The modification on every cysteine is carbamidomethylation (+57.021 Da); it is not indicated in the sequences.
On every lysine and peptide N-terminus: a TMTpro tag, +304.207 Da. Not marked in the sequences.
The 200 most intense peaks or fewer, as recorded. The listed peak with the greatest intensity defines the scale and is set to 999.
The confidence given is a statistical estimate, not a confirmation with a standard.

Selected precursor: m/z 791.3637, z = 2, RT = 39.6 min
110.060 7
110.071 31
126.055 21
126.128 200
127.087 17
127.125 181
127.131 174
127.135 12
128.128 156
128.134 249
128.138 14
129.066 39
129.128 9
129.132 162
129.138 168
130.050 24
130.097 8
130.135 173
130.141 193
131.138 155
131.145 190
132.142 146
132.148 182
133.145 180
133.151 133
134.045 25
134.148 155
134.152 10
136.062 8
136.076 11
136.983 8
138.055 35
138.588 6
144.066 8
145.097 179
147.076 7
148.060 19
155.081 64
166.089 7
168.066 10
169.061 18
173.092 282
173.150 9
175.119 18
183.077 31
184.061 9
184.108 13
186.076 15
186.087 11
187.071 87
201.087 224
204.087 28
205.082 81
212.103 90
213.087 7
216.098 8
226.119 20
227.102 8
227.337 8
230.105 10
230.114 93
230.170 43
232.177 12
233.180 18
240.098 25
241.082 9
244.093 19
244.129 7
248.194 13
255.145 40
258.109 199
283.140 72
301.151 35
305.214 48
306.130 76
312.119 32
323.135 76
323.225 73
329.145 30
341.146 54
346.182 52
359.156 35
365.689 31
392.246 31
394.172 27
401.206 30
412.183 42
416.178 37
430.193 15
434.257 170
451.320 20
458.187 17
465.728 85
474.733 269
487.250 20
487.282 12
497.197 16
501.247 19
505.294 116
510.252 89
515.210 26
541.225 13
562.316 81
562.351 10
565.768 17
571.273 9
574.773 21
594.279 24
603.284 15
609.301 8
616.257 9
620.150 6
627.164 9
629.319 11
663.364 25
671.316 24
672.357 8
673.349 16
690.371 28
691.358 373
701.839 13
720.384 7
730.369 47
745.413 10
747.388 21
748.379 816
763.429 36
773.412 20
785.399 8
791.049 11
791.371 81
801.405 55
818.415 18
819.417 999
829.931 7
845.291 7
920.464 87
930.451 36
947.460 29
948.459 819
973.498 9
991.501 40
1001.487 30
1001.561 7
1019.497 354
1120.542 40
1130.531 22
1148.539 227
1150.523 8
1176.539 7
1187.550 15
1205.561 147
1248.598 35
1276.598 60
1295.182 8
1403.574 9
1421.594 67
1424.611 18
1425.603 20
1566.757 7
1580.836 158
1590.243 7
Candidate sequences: {"EAGEGAEAEGATAD": "99%"}
Modified residues: only the fixed ones
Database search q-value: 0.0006
Protein match: Myristoylated alanine-rich C-kinase substrate (Marcks, P30009)
Protein positions: 170-183
Protein's organism: Rattus norvegicus
Observed mass: 1580.713 Da
Peptide ends: one end was not made by the enzyme
Annotation: {"205.082": "y2+ +AD", "306.130": "y3+ +T", "434.257": "b1+ +E", "505.294": "b2+ +A", "562.316": "b3+ +G", "691.358": "b4+ +E", "748.379": "b5+ +G", "819.417": "b6+ +A", "948.459": "b7+ +E", "1019.497": "b8+ +A", "1148.539": "b9+ +E", "1205.561": "b10+ +G", "1276.598": "b11+ +A", "187.071": "y2-H2O+", "359.156": "y4-H2O+", "416.178": "y5-H2O+", "616.257": "y7-H2O+", "487.282": "b2-H2O+", "673.349": "b4-H2O+", "730.369": "b5-H2O+", "801.405": "b6-H2O+", "930.451": "b7-H2O+", "1001.487": "b8-H2O+", "1130.531": "b9-H2O+", "1187.550": "b10-H2O+", "663.364": "a4+", "720.384": "a5+", "920.464": "a7+", "991.501": "a8+", "1120.542": "a9+", "1248.598": "a11+", "129.066": "int. AG", "145.097": "int. AT-CO", "155.081": "int. AT-H2O", "173.092": "int. AT", "183.077": "int. AE-H2O", "201.087": "int. AE", "212.103": "int. GAT-H2O", "226.119": "int. ATA-H2O", "230.114": "int. GAT", "240.098": "int. AGE-H2O", "244.093": "int. GEG", "244.129": "int. ATA", "258.109": "int. AGE", "301.151": "int. GATA", "329.145": "int. GAEA", "305.214": "whole tag", "126.128": "tag reporter", "127.125": "tag reporter", "127.131": "tag reporter", "127.135": "tag reporter", "128.128": "tag reporter", "128.134": "tag reporter", "128.138": "tag reporter", "129.128": "tag reporter", "129.132": "tag reporter", "129.138": "tag reporter", "130.135": "tag reporter", "130.141": "tag reporter", "131.138": "tag reporter", "131.145": "tag reporter", "132.142": "tag reporter", "132.148": "tag reporter", "133.145": "tag reporter", "133.151": "tag reporter", "134.148": "tag reporter", "134.152": "tag reporter"}

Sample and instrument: Species: Rattus norvegicus. Experimental condition: material: hippocampus; time: young adult (8 weeks old at start); tmt mix: ethanol gavage and water gavage rats; fraction: 8. Digested with trypsin. The data come from Q Exactive HF.